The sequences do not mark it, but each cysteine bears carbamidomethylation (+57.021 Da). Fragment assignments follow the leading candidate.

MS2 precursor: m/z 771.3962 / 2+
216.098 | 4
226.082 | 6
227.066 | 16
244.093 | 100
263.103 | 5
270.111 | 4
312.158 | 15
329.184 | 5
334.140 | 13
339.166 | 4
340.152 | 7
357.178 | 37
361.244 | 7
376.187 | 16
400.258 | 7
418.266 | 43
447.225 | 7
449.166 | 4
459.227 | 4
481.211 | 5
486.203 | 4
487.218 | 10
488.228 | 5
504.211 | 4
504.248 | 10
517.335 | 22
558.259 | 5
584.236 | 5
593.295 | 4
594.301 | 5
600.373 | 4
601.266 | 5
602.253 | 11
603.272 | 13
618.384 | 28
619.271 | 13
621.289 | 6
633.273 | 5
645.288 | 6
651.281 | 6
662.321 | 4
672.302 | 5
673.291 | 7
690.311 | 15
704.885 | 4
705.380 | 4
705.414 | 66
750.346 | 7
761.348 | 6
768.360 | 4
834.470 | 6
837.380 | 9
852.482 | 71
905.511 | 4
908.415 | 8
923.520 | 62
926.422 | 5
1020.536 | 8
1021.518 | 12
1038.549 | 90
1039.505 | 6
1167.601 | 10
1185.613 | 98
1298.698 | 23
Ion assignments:
| m/z | ion |
|---|---|
| 216.098 | a2 |
| 226.082 | b2-H2O |
| 227.066 | b2-NH3 |
| 244.093 | b2 |
| 263.103 | internal FD |
| 329.184 | a3 |
| 334.140 | internal FDA |
| 339.166 | b3-H2O |
| 340.152 | b3-NH3 |
| 357.178 | b3 |
| 361.244 | y3 |
| 376.187 | internal IFD |
| 400.258 | y4-H2O |
| 418.266 | y4 |
| 447.225 | internal IFDA |
| 481.211 | internal FDAF |
| 487.218 | b4-NH3 |
| 504.248 | b4 |
| 517.335 | y5 |
| 600.373 | y6-H2O |
| 601.266 | b5-H2O |
| 602.253 | b5-NH3 |
| 618.384 | y6 |
| 619.271 | b5 |
| 672.302 | b6-H2O |
| 690.311 | b6 |
| 704.885 | y13-H2O 2+ |
| 705.414 | y7 |
| 834.470 | y8-H2O |
| 837.380 | b7 |
| 852.482 | y8 |
| 905.511 | y9-H2O |
| 923.520 | y9 |
| 1020.536 | y10-H2O |
| 1021.518 | y10-NH3 |
| 1038.549 | y10 |
| 1167.601 | y11-H2O |
| 1185.613 | y11 |
| 1298.698 | y12 |
Candidates, best first:
- DQIFDAFSTVGTIK	very strong, 99%
Mods: none
Chemical formula: C70H108N16O23
Calculated mass: 1540.7773 Da
Error: +0.3 ppm
Matched intensity: 86%
Bonds covered: 10 of 13
Observed mass: 1540.778 Da
Order not fixed by the main ion series: D1-Q2, T12-K14

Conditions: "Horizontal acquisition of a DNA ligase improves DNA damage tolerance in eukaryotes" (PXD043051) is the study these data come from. Source organism: Adineta vaga. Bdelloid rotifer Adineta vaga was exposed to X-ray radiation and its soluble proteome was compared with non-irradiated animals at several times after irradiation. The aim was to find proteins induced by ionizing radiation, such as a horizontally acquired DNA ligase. Recorded for this sample: material: whole animal soluble protein extract. Digestion was done with trypsin. Acquisition was done on timsTOF Pro.